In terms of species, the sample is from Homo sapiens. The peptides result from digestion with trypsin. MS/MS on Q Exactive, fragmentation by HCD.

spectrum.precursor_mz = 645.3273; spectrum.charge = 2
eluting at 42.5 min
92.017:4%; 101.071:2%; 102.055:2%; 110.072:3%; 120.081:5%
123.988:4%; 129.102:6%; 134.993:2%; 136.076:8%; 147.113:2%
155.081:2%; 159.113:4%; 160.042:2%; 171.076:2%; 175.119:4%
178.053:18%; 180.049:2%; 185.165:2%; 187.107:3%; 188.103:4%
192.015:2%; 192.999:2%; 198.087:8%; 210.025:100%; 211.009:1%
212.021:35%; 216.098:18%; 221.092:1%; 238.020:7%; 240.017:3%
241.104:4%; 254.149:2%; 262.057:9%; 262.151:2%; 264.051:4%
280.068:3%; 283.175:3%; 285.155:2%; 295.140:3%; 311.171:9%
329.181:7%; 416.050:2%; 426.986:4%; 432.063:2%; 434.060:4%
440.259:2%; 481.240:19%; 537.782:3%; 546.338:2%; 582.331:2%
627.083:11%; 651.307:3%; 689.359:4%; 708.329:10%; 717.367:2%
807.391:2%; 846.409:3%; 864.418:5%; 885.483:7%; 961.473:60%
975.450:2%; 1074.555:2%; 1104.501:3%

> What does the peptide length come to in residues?
It has 12 residues.

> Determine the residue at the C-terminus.
Arginine (R).

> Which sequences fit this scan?
NTLPGVGPYESR - 99%

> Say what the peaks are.
imm E	102.06
imm Y	136.08
y_1	175.12
a_2	188.10
b_2-18	198.09
b_2	216.10
internal PGV	254.15
y_2	262.15
b_3-18	311.17
b_3	329.18
y_9^2	481.24
y_10^2	537.78
y_5	651.31
y_6	708.33
y_7	807.39
y_8-18	846.41
y_8	864.42
y_9	961.47
y_10	1074.56

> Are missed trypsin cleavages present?
Missed sites: 0.

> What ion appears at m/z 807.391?
The peak at m/z 807.391 belongs to y_7, i.e. the last 7 residues (VGPYESR), charge 1+.